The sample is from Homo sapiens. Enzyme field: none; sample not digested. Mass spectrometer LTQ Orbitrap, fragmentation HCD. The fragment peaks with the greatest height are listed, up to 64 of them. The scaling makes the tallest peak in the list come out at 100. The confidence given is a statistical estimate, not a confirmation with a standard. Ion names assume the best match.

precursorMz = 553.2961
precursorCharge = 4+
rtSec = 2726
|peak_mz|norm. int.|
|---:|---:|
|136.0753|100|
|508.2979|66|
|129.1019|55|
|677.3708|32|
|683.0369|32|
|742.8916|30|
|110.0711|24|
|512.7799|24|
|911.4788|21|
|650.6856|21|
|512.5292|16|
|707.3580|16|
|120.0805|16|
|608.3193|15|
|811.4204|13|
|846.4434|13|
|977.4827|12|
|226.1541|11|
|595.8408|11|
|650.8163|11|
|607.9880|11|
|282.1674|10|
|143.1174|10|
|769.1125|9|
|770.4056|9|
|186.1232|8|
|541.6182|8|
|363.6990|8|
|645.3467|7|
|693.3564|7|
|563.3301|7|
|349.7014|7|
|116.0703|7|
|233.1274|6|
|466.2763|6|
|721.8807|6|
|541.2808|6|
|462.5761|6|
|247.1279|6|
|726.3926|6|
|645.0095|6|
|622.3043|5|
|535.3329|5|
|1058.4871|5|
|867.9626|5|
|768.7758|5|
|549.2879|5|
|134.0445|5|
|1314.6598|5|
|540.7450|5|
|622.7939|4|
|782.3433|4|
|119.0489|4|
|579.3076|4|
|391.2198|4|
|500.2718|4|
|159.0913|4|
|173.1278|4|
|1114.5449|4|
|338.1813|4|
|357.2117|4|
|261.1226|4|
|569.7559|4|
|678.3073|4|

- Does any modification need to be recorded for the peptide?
  No, none to report.

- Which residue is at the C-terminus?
  Proline, i.e. P.

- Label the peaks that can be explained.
  * 116.0703 = y1 +P
* 186.1232 = y3 2+ +RV
* 508.2979 = y4 +H
* 595.8408 = y10 2+
* 677.3708 = y11 2+ +Y
* 742.8916 = y12 2+ +M
* 811.4204 = y13 2+ +H
* 541.2808 = y13 3+
* 867.9626 = y14 2+ +L
* 911.4788 = y15 2+ +S
* 607.9880 = y15 3+
* 650.6856 = y16 3+ +K
* 683.0369 = y17 3+ +P
* 512.5292 = y17 4+
* 261.1226 = b2 +YP
* 726.3926 = b6
* 363.6990 = b6 2+
* 233.1274 = a2
* 226.1541 = internal PK
* 338.1813 = internal SLH
* 466.2763 = internal KSLH
* 563.3301 = internal PKSLH
* 110.0711 = immonium H
* 136.0753 = immonium Y
* 512.7799 = y17 4+ M+1
* 541.6182 = y13 3+ M+1
* 608.3193 = y15 3+ M+1

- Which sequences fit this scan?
  YPKSLHMYANRLLDHRVP
Conf.: 99%